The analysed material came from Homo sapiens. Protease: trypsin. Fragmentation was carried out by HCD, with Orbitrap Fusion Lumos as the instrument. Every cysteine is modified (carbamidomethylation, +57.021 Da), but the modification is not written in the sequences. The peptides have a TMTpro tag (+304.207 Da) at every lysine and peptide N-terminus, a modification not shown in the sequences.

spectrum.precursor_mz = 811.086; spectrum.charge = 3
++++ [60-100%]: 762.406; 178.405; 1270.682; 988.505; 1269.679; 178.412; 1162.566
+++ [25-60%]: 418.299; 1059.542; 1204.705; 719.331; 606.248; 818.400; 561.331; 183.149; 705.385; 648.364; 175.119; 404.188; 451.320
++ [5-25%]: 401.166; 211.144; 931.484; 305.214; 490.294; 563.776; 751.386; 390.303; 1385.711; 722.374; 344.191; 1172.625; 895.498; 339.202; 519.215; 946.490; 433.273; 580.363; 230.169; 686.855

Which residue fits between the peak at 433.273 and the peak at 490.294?
gap=57.021; residue=glycine (G); residue mass=57.021

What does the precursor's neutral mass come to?
In daltons, 2430.236, from (m/z − 1.00728) × 3.

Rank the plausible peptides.
GAGASGGPSTDPLAGLVLSDNDR - 99%

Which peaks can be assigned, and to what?
175.119 y1 | 404.188 y3 | 519.215 y4 | 606.248 y5 | 719.331 y6 | 818.400 y7 | 931.484 y8 | 988.505 y9 | 1059.542 y10 | 1172.625 y11 | 1269.679 y12 | 433.273 b2 | 490.294 b3 | 561.331 b4 | 648.364 b5 | 705.385 b6 | 762.406 b7 | 946.490 b9 | 1162.566 b11 | 183.149 int(PL-28) | 211.144 int(PL) | 339.202 int(PLAG) | 401.166 int(PSTD) | 305.214 cleaved tag | 1270.682 y12 iso1